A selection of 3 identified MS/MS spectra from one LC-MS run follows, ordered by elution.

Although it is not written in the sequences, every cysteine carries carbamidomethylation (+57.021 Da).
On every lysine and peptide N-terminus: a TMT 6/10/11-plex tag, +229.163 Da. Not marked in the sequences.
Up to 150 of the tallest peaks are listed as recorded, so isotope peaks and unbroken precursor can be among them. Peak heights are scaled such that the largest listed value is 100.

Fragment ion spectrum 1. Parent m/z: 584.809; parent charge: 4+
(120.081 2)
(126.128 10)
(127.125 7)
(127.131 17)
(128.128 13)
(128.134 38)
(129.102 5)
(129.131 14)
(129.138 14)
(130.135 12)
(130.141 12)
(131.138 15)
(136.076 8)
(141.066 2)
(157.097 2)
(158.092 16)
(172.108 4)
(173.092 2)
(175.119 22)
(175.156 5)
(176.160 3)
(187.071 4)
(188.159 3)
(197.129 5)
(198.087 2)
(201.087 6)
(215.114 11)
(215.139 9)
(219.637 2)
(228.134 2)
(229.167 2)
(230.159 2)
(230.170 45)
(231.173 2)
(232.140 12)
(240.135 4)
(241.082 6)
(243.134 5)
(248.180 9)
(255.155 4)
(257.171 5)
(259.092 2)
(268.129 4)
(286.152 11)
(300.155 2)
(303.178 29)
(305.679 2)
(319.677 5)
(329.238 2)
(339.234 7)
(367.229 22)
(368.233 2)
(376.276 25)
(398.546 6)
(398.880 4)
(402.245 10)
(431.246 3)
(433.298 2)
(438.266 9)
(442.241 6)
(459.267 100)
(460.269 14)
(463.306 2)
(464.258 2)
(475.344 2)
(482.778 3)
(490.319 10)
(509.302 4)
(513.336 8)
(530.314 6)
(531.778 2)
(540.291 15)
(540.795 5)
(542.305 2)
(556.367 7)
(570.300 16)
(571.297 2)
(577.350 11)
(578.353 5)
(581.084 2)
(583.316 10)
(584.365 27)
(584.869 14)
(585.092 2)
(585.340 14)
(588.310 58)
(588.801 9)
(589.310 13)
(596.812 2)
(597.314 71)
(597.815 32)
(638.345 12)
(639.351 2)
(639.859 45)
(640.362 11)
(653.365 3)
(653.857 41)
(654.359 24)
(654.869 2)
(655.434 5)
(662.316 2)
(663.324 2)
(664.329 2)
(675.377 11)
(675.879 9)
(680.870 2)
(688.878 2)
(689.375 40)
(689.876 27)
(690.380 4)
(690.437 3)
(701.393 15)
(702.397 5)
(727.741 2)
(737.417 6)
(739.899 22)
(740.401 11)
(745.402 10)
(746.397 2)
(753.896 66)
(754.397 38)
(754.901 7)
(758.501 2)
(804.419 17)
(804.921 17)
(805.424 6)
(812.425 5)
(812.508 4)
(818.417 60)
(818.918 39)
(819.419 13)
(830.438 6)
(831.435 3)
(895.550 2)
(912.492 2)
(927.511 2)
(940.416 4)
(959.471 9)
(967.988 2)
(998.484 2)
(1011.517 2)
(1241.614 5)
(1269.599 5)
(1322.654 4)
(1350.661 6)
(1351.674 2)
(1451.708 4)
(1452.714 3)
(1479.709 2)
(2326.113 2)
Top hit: HAAEVARDNLAEELEGVAGR
Reliability: near certain, 99%
Bond coverage: 18 of 19
Residues the ladder does not order: A6-R7
Fragment ions:
ion	m/z
tag reporter	126.128
tag reporter	127.125
tag reporter	127.131
tag reporter	128.128
tag reporter	128.134
int(GV-CO)	129.102
tag reporter	129.131
tag reporter	129.138
tag reporter	130.135
tag reporter	130.141
tag reporter	131.138
int(GV)	157.097
y(1)-NH3	158.092
int(AE-CO)	173.092
y(1)	175.119
int(EG)	187.071
int(AE)	201.087
y(2)-NH3	215.114
int(EL-CO)	215.139
b(2)^2	219.637
int(NL)	228.134
intact tag	230.170
intact tag+i	231.173
y(2)	232.140
int(EE-H2O)	241.082
int(EL)	243.134
b(3)^2	255.155
int(EE)	259.092
y(3)-NH3	286.152
int(AEV)	300.155
y(3)	303.178
b(4)^2	319.677
a(1)	339.234
b(1)	367.229
b(1)+i	368.233
b(9)^3	398.546
b(9)^3+i	398.880
y(4)	402.245
b(2)	438.266
y(5)-NH3	442.241
y(5)	459.267
y(5)+i	460.269
b(7)^2	482.778
b(3)	509.302
b(8)-NH3^2	531.778
b(8)^2	540.291
b(8)^2+i	540.795
y(6)-H2O	570.300
y(6)	588.310
b(9)-NH3^2	588.801
y(6)+i	589.310
b(9)^2	597.314
b(9)^2+i	597.815
b(4)	638.345
b(4)+i	639.351
b(10)^2	653.857
b(10)^2+i	654.359
b(11)^2	689.375
b(11)^2+i	689.876
b(11)^2+2i	690.380
y(7)	701.393
y(7)+i	702.397
b(5)	737.417
b(12)^2	753.896
b(12)^2+i	754.397
b(12)^2+2i	754.901
y(8)-H2O	812.425
b(13)^2	818.417
b(13)^2+i	818.918
b(13)^2+2i	819.419
y(8)	830.438
y(8)+i	831.435
y(9)	959.471
b(16)^2	967.988

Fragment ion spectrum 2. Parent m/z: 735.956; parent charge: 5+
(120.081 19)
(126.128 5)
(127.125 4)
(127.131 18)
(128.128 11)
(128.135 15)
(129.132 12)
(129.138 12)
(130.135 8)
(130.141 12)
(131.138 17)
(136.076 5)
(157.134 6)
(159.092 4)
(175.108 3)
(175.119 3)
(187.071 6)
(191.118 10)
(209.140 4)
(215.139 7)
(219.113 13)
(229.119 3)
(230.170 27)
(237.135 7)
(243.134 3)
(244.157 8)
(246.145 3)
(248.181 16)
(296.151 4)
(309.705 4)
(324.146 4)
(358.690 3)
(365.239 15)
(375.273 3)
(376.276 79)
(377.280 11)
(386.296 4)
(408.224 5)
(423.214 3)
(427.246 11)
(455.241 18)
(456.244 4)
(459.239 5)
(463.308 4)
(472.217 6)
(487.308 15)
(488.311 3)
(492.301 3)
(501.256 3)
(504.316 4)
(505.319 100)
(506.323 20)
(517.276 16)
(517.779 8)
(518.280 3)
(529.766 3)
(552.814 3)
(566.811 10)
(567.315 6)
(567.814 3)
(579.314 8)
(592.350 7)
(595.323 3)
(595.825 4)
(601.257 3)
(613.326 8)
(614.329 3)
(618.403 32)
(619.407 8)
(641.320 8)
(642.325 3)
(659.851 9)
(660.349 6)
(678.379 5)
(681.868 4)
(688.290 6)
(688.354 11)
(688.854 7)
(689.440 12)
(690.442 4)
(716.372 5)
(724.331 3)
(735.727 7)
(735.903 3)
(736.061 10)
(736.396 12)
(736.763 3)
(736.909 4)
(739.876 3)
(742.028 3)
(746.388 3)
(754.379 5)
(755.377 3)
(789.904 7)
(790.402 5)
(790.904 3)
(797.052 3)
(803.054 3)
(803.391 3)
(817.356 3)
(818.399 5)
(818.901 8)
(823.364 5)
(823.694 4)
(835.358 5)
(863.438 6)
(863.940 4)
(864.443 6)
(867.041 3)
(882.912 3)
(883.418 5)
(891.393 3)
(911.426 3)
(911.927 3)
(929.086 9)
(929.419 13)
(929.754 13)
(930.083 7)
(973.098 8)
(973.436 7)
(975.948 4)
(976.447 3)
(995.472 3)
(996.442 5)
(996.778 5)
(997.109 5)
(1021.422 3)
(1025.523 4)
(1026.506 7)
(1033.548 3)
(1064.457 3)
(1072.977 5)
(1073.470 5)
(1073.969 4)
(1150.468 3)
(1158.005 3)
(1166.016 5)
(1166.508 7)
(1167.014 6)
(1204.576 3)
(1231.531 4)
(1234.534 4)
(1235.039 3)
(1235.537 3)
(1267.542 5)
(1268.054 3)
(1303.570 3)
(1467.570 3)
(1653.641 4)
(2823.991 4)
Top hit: AFVHWYVGEGMEEGEFSEAREDMAALEK
Reliability: near certain, 99%
Bond coverage: 16 of 27
Residues the ladder does not order: A1-Y6, E9-G10, M11-E12, A19-D22, M23-A24
Fragment ions:
ion	m/z
imm F	120.081
tag reporter	126.128
tag reporter	127.125
tag reporter	127.131
tag reporter	128.128
tag reporter	128.135
tag reporter	129.132
tag reporter	129.138
tag reporter	130.135
tag reporter	130.141
tag reporter	131.138
imm Y	136.076
imm W	159.092
int(GE)	187.071
int(VH-CO)	209.140
int(LE-CO)	215.139
intact tag	230.170
int(VH)	237.135
int(LE)	243.134
y(2)-H2O^2	244.157
int(HW-CO)	296.151
y(3)^2	309.705
int(HW)	324.146
y(1)	376.276
y(1)+i	377.280
int(VHW)	423.214
int(ARED)	472.217
y(2)-H2O	487.308
y(2)-H2O+i	488.311
y(2)	505.319
y(2)+i	506.323
b(6)^2	517.276
b(6)^2+i	517.779
b(6)^2+2i	518.280
b(7)^2	566.811
b(7)^2+i	567.315
b(7)^2+2i	567.814
b(8)^2	595.323
b(8)^2+i	595.825
y(3)	618.403
y(3)+i	619.407
y(10)^2	681.868
b(10)^2	688.354
b(10)^2+i	688.854
y(4)	689.440
y(4)+i	690.442
y(11)^2	746.388
y(12)^2	789.904
y(12)^2+i	790.402
y(12)^2+2i	790.904
b(12)^2	818.399
b(12)^2+i	818.901
y(13)^2	863.438
y(13)^2+i	863.940
y(13)^2+2i	864.443
b(13)^2	882.912
b(13)^2+i	883.418
b(14)^2	911.426
b(14)^2+i	911.927
b(22)^3	929.086
b(22)^3+i	929.419
b(22)^3+2i	929.754
b(22)^3+3i	930.083
b(15)^2	975.948
b(15)^2+i	976.447
b(24)^3	996.442
b(24)^3+i	996.778
b(24)^3+2i	997.109
b(6)	1033.548

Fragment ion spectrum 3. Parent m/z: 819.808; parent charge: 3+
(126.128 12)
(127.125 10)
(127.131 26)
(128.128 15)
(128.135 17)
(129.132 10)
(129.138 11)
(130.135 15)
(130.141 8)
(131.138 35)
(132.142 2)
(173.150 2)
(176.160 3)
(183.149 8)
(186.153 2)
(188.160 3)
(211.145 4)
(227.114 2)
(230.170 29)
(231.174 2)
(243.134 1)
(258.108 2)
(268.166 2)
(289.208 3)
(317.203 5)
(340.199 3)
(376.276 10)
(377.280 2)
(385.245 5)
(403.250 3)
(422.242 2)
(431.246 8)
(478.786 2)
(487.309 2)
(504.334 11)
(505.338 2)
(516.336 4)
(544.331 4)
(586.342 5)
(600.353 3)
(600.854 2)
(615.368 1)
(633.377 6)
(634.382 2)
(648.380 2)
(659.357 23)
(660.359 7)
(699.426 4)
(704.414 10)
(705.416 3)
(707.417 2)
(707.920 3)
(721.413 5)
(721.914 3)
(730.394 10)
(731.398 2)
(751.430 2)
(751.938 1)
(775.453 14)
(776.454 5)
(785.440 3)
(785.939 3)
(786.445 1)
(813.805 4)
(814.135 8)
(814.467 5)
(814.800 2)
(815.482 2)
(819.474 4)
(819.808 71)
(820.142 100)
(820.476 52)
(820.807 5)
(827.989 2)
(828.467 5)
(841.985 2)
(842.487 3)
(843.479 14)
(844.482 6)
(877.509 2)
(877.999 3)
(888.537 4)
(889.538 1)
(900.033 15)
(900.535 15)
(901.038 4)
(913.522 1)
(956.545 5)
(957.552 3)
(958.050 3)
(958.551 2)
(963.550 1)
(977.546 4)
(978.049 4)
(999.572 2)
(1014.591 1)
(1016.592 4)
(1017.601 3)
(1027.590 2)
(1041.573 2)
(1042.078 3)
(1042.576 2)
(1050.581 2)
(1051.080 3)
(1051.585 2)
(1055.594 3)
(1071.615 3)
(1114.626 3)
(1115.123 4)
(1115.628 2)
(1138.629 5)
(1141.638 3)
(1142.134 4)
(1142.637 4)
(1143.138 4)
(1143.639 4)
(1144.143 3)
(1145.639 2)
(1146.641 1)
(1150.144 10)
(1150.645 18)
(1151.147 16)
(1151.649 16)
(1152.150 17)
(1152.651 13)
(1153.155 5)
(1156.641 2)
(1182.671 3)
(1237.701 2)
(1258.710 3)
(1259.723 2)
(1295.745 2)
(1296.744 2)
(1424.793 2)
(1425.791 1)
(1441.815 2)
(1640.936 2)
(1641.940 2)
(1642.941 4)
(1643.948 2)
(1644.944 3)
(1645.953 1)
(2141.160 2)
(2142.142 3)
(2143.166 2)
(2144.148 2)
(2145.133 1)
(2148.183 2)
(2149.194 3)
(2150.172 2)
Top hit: SNIDALLSRLEQIAAEQK
Reliability: near certain, 99%
Bond coverage: 17 of 17
Residues the ladder does not order: none
Fragment ions:
ion	m/z
tag reporter	126.128
tag reporter	127.125
tag reporter	127.131
tag reporter	128.128
tag reporter	128.135
tag reporter	129.132
tag reporter	129.138
tag reporter	130.135
tag reporter	130.141
tag reporter	131.138
tag reporter+i	132.142
intact tag	230.170
intact tag+i	231.174
int(LE)	243.134
int(EQ)	258.108
a(1)	289.208
b(1)	317.203
y(1)	376.276
y(1)+i	377.280
int(ALLS)	385.245
a(2)	403.250
b(2)	431.246
y(2)-NH3	487.309
y(2)	504.334
y(2)+i	505.338
a(3)	516.336
b(3)	544.331
b(9)^2	600.353
b(9)^2+i	600.854
y(3)-H2O	615.368
y(3)	633.377
y(3)+i	634.382
b(10)-NH3^2	648.380
b(4)	659.357
b(4)+i	660.359
y(4)	704.414
y(4)+i	705.416
y(10)^2	707.920
b(11)^2	721.413
b(11)^2+i	721.914
b(5)	730.394
b(5)+i	731.398
y(11)^2	751.430
y(11)^2+i	751.938
y(5)	775.453
y(5)+i	776.454
b(12)^2	785.440
b(12)^2+i	785.939
b(12)^2+2i	786.445
precursor-H2O^3	813.805
precursor-NH3^3	814.135
precursor-NH3^3+i	814.467
precursor-NH3^3+2i	814.800
a(6)	815.482
precursor^3	819.808
precursor^3+i	820.142
precursor^3+2i	820.476
precursor^3+3i	820.807
b(13)^2	841.985
b(13)^2+i	842.487
b(6)	843.479
b(6)+i	844.482
b(14)^2	877.509
y(6)	888.537
y(6)+i	889.538
y(14)^2	900.033
y(14)^2+i	900.535
y(14)^2+2i	901.038
b(16)^2	977.546
b(16)^2+i	978.049
y(7)-NH3	999.572
y(7)	1016.592
y(7)+i	1017.601
b(17)^2	1041.573
b(17)^2+i	1042.078
b(17)^2+2i	1042.576
y(8)	1145.639
y(8)+i	1146.641
b(9)-NH3	1182.671
y(9)	1258.710
y(9)+i	1259.723
b(10)-NH3	1295.745
b(10)-NH3+i	1296.744
b(11)-NH3	1424.793
b(11)-NH3+i	1425.791
b(11)	1441.815

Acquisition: Material from Homo sapiens was analysed. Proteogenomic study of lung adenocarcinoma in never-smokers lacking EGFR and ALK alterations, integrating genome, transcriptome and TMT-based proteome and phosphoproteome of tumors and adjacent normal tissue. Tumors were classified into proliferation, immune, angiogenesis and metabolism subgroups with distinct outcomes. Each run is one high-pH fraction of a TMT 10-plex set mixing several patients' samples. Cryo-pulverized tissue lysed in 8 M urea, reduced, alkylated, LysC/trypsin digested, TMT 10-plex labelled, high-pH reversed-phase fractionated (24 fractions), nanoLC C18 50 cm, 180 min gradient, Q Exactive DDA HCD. Sample conditions: material: lung tissue; clinical group: never-smoker lung adenocarcinoma without EGFR or ALK alteration; extract: tryptic peptides, high-pH reversed-phase fraction, global proteome; fraction: 13. Digestion protease: trypsin. Precursors were fragmented using HCD; instrument: Q Exactive.